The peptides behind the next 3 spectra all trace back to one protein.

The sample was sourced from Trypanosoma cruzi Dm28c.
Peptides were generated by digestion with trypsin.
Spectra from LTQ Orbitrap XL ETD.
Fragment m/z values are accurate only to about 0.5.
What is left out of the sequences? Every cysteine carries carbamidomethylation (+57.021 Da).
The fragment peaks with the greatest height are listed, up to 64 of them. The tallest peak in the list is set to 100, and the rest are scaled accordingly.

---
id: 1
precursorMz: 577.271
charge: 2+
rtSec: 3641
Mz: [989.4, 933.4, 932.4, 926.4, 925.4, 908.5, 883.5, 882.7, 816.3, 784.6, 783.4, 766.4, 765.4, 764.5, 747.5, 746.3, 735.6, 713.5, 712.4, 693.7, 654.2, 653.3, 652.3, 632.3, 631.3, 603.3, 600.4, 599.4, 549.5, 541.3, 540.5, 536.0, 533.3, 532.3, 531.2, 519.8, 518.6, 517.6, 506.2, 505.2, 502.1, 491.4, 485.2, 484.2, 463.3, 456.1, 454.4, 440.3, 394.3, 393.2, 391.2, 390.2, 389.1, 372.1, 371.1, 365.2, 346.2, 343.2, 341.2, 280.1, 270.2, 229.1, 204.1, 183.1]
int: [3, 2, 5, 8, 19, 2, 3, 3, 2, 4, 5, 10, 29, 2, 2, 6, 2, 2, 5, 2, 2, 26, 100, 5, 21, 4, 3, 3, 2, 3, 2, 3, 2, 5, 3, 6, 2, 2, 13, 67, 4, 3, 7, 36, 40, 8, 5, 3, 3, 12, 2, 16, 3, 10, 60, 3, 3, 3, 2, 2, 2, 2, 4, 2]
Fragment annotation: y2 (204.1), y3 (390.2), y4 (505.2), y5 (652.3), y6 (765.4), y7 (925.4), y7++ (463.3), b2 (229.1), b3 (389.1), b6 (764.5), b3-H2O (371.1), b4-H2O (484.2), b5-H2O (631.3), b6-H2O (746.3), b7-H2O (932.4), b8-H2O (989.4), b3-H2O 13C (372.1), y3 13C (391.2), b4-H2O 13C (485.2), y4 13C (506.2), b5-H2O 13C (632.3), y5 13C (653.3), y6 13C (766.4), y7 13C (926.4)
What it could be:
1. EVCLFDWGK (near certain, 99%)

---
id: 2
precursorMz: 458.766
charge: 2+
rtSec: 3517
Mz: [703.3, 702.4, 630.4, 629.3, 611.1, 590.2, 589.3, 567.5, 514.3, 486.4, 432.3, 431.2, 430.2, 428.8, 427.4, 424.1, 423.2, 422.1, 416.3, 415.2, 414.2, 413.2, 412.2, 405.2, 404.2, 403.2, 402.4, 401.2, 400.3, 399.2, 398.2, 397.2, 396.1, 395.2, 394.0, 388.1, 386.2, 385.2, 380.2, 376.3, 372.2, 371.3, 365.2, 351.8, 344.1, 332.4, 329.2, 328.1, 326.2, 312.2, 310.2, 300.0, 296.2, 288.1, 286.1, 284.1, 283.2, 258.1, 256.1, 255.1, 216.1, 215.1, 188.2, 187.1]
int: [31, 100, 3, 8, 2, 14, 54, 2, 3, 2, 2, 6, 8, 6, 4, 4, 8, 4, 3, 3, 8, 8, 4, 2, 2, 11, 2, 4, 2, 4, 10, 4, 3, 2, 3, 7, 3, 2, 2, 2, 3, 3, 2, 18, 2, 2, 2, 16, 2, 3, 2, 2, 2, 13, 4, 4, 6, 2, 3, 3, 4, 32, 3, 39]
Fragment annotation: y2 (288.1), y3 (403.2), y4 (589.3), y5 (702.4), y5++ (351.8), b2 (215.1), b3 (328.1), b4 (514.3), b5 (629.3), y3-H2O (385.2), y3-NH3 (386.2), b3-H2O (310.2), a2 (187.1), y3 13C (404.2), y4 13C (590.2), b5 13C (630.4), y5 13C (703.3)
What it could be:
1. TLLWDLR (very likely, 95%)

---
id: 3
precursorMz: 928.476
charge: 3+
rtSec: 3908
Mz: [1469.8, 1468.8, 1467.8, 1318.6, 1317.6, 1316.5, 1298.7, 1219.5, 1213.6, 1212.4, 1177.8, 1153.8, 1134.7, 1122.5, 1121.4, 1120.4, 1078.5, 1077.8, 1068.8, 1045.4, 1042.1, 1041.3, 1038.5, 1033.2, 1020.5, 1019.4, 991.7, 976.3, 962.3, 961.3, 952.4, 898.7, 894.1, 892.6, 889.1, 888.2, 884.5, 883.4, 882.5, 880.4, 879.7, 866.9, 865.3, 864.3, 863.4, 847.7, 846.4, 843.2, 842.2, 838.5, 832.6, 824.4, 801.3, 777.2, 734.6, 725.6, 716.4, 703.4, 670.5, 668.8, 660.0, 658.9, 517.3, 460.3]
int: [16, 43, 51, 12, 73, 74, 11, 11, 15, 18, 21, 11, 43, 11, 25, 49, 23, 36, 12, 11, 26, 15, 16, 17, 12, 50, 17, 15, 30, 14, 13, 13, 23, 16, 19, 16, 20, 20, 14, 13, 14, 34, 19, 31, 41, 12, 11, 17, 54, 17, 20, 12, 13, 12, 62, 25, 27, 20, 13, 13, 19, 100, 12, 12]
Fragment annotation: y4 (460.3), y6 (703.4), y7 (863.4), y8 (962.3), y9 (1019.4), y10 (1120.4), y11 (1219.5), y12 (1316.5), y12++ (658.9), y18++ (991.7), y19++ (1042.1), y20++ (1077.8), y22++ (1177.8), b13++ (670.5), b14 (1467.8), b14++ (734.6), b16++ (832.6), b20++ (1041.3), b23++ (1212.4), b22-H2O++ (1153.8), y5 or b5 (517.3), y9 13C (1020.5), y10 13C (1121.4), y12 13C (1317.6), b14 13C (1468.8)
What it could be:
1. STLQSLATLSSHLQPVTGVCWGVDAR (near certain, 99%)

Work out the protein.
Pre-mRNA-processing factor 19 (TCDM_08984, V5AR37).

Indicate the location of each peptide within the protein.
TLLWDLR (81-87), EVCLFDWGK (132-140), STLQSLATLSSHLQPVTGVCWGVDAR (141-166).

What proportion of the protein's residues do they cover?
Residues covered: 42; residues in the protein: 183; coverage: 23%.